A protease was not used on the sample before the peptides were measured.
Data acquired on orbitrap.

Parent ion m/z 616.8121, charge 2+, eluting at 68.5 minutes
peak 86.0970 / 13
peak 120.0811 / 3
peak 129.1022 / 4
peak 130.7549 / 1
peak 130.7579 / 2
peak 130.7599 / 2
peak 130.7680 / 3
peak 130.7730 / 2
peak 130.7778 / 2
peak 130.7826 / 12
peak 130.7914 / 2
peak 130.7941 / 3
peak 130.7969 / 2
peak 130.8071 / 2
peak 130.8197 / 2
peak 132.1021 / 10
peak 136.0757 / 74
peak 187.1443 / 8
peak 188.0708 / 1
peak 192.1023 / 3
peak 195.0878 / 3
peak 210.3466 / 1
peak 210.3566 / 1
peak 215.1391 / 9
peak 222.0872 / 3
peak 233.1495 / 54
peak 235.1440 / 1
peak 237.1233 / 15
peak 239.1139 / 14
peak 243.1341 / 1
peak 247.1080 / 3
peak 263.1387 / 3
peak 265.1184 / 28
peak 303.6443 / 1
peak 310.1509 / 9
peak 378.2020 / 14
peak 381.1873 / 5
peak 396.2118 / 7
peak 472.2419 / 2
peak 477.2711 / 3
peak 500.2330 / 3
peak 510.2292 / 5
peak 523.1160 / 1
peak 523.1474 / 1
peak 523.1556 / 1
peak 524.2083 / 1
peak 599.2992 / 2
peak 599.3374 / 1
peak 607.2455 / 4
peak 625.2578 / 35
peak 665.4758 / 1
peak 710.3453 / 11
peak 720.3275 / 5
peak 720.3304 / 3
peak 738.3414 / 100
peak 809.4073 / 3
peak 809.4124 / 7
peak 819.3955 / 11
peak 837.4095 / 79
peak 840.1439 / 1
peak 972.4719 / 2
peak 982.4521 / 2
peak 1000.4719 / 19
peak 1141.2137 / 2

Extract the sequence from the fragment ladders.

With a charge of 2+, the precursor at m/z 616.8121 amounts to 1231.610 Da as a neutral molecule.

The y series is read from the C-terminus and starts from water plus a proton (19.018):
y1 132.1021: +113.0843 = L/I
y2 233.1495: +101.0474 = T
y3 396.2118: +163.0623 = Y
From the final y ion to the whole peptide (MH+): 836.41 = an unread stretch

From a start of one proton (1.007), the b ions read from the N-terminal end:
b2 239.1139: +238.1066 = a gap that fits H + T (order open)
b3 310.1509: +71.0370 = A
b4 381.1873: +71.0364 = A
b5 510.2292: +129.0419 = E
b6 625.2578: +115.0286 = D
b7 738.3414: +113.0836 = L/I
b8 837.4095: +99.0681 = V
b9 1000.4719: +163.0624 = Y
MH+ less water exceeds the last b ion by 214.13, corresponding to a gap that fits L/I + T (order open)

That gives [gap 238.1066]AAEDLVYTL; these steps do not settle the rest. Read L as L or I.

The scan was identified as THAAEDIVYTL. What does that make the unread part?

238.1066 = TH (calculated 238.107)
Total: 1231.608 Da calculated, 1231.610 Da from the precursor.

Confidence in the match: secure
Assignments:
86.10,L/I immonium
132.10,y1
136.08,Y immonium
215.14,y2-H2O
233.15,y2
235.14,internal VY-CO
237.12,internal YT-CO
239.11,b2
247.11,internal YT-H2O
263.14,internal VY
265.12,internal YT
310.15,b3
378.20,y3-H2O
381.19,b4
396.21,y3
477.27,y4-H2O
510.23,b5
607.25,b6-H2O
625.26,b6
710.35,a7
720.33,b7-H2O
738.34,b7
809.41,a8
819.40,b8-H2O
837.41,b8
972.47,a9
1000.47,b9